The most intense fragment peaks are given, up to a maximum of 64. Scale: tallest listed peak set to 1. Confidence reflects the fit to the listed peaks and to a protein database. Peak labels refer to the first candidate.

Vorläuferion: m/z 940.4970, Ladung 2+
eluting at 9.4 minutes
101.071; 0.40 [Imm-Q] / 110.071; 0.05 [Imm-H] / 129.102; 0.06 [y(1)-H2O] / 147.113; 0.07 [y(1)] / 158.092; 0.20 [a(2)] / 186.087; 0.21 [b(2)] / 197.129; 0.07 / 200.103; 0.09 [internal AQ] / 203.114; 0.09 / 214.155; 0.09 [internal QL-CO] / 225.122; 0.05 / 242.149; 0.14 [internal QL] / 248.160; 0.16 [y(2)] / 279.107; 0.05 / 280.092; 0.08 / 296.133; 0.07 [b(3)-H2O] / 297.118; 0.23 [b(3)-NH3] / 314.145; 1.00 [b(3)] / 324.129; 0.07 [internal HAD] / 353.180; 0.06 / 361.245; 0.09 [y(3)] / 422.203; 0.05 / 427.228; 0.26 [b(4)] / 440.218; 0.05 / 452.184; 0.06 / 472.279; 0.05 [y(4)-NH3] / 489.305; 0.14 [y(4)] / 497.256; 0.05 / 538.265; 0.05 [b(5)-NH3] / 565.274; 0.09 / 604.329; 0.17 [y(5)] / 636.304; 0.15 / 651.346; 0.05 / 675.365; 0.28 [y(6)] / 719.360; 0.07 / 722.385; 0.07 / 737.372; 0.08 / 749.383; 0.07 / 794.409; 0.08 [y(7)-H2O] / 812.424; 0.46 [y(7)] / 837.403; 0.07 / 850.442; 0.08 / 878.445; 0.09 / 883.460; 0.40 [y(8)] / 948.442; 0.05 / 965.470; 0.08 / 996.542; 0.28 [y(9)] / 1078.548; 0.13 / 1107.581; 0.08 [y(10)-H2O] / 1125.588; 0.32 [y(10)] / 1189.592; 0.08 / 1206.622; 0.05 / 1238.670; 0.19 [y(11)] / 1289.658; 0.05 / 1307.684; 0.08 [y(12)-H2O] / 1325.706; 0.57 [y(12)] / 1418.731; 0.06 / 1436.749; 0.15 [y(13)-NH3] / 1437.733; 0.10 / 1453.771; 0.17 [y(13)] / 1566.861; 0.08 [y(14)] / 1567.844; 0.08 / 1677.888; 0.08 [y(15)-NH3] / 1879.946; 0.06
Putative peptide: NAQLQSLELAHADQLTK (firm)
Theoretical neutral mass: 1878.9799 Da | Precursor mass error: -0.3 ppm | Matched intensity: 76% | Backbone bonds with an ion: 15 of 16 | Measured neutral mass: 1878.979 Da

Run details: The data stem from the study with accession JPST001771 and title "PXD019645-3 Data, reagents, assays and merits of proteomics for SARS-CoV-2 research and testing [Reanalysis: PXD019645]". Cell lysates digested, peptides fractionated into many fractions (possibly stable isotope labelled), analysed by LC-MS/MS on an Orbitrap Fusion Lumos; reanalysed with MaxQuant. Conditions of this sample: material: cells. Digestion of the proteins employed trypsin. Instrument used: Orbitrap Fusion Lumos.